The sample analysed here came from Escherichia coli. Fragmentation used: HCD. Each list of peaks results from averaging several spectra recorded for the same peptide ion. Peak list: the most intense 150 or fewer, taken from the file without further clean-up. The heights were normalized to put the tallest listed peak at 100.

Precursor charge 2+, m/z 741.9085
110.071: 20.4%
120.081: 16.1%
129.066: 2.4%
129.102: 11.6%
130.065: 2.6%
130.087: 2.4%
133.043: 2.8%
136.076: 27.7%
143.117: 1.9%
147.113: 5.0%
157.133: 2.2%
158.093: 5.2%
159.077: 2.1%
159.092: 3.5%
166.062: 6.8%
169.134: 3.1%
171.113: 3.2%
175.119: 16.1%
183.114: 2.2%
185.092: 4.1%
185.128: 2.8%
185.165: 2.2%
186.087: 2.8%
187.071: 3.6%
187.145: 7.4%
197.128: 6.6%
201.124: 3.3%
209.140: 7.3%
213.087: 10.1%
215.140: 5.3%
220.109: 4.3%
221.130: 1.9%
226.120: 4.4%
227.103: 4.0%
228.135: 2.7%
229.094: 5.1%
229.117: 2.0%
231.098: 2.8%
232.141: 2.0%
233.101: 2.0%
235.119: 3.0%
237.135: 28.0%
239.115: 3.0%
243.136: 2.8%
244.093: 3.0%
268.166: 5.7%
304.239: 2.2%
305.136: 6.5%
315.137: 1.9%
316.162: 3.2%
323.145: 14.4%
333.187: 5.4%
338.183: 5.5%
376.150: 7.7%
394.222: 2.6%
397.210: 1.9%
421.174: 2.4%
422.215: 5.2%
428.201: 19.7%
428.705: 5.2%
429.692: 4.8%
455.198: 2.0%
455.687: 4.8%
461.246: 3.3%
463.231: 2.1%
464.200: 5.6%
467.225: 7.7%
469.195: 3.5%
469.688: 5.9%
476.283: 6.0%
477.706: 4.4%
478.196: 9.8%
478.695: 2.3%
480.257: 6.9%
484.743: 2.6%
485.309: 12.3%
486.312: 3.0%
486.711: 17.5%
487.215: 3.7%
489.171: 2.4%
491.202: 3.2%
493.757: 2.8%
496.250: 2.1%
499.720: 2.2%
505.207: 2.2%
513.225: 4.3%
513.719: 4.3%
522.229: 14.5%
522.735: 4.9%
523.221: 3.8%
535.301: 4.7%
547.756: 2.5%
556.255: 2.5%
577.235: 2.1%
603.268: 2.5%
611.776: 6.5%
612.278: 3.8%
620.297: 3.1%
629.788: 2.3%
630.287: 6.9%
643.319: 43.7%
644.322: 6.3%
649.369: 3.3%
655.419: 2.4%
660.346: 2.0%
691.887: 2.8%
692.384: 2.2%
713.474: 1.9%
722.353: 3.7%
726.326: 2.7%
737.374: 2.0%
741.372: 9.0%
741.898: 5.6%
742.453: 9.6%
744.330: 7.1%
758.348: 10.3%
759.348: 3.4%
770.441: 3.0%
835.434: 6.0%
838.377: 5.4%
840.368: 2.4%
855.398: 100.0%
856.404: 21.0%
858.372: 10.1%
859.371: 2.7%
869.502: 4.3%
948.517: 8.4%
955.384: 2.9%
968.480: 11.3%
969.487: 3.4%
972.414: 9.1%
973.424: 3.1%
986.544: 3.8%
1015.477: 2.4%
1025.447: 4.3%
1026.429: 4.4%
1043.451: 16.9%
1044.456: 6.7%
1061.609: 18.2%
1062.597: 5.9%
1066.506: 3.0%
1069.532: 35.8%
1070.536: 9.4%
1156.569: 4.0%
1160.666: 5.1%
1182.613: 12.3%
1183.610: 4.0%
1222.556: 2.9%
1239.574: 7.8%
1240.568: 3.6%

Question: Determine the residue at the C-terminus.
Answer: R, arginine.

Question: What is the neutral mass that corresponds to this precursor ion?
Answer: 1481.802 Da = 2 × (m/z − 1.00728).

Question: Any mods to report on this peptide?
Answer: The answer is no.

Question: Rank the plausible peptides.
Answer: GQHVLLIMDSLTR [0.99]

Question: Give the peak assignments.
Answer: immonium H at 110.071, a2 at 158.093, y1 at 175.119, b2 at 186.087, b3-H2O at 305.136, b3 at 323.145, a4 at 394.222, b4 at 422.215, y4 at 476.283, b5 at 535.301, y11^2+ at 649.369, y6 at 722.353, parent^2+ at 741.898, y7 at 835.434, y8 at 948.517, y9 at 1061.609, y9 M+1 at 1062.597, y10 at 1160.666

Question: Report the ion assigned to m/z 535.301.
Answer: Identity of m/z 535.301: b5 - the first 5 residues (GQHVL), charge 1+.

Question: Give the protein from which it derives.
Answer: Flagellum-specific ATP synthase (fliI, P52612), residues 264 to 276.

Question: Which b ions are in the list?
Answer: b2, b3, b4 and b5.